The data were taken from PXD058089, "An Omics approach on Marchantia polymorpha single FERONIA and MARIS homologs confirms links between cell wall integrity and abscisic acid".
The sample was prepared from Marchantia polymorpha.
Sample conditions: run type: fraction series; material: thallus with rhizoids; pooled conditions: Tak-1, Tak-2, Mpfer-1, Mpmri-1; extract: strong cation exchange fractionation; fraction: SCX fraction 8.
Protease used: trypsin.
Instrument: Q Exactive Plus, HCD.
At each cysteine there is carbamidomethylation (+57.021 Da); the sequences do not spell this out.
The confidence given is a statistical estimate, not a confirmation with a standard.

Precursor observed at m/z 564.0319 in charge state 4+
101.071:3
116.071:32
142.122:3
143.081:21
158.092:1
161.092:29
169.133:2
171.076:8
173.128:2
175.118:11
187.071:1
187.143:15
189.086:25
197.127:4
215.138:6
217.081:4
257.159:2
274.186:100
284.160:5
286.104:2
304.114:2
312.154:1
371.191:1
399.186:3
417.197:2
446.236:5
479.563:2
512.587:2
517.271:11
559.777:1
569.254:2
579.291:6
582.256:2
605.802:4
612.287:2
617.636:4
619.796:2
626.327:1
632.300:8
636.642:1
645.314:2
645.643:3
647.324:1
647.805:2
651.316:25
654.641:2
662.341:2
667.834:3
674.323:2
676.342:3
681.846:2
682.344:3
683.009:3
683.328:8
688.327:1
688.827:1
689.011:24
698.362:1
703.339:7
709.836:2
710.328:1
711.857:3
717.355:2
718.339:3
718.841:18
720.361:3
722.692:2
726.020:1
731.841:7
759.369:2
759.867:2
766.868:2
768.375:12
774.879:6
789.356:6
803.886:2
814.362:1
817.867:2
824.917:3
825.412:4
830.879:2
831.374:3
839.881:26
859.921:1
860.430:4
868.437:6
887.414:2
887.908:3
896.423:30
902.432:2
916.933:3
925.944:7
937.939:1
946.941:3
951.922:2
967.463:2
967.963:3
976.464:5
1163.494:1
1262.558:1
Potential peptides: no confident match
Measured neutral mass: 2252.098 Da